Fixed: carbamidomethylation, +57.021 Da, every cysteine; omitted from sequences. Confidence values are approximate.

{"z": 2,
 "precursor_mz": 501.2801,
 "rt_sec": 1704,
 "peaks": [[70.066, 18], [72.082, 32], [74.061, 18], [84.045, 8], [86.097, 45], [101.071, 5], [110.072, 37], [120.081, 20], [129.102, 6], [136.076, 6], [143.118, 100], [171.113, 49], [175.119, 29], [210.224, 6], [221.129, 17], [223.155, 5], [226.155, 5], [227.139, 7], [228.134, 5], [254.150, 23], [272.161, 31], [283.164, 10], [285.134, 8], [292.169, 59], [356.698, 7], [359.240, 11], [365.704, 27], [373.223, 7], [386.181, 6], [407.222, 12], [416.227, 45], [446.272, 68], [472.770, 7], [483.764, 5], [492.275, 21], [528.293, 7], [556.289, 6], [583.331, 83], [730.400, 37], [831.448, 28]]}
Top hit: GLTFHSALR
Probability: 99%
Formula: C45H72N14O12 | Calculated monoisotopic mass: 1000.5454 Da | Matched intensity: 86% | Protein's organism: Cupriavidus necator | Residues the ladder does not order: A7-L8
Assigned peaks: imm T 74.06, imm L/I 86.10, imm H 110.07, imm F 120.08, a2+ 143.12, b2+ 171.11, y1+ 175.12, b3-H2O+ 254.15, b3+ 272.16, y5-H2O++ 283.16, internal-FH 285.13, y5++ 292.17, y6-H2O++ 356.70, y3+ 359.24, y6++ 365.70, internal-TFH 386.18, y7-H2O++ 407.22, y7++ 416.23, y4+ 446.27, y8++ 472.77, precursor-H2O++ 492.28, a5+ 528.29, b5+ 556.29, y5+ 583.33, y6+ 730.40, y7+ 831.45

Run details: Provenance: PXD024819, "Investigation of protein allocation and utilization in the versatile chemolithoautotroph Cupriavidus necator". The sample comes from Cupriavidus necator H16. Recorded for this sample: strain: H16 (DSM 428); genome: GCA_000009285.2; material: whole cells; setting: chemostat steady state; medium: minimal medium, ammonium limitation (fructose carbon source); dilution rate: 0.25 per hour. Protease for the digest: trypsin. Which instrument and fragmentation? Q Exactive HF and HCD.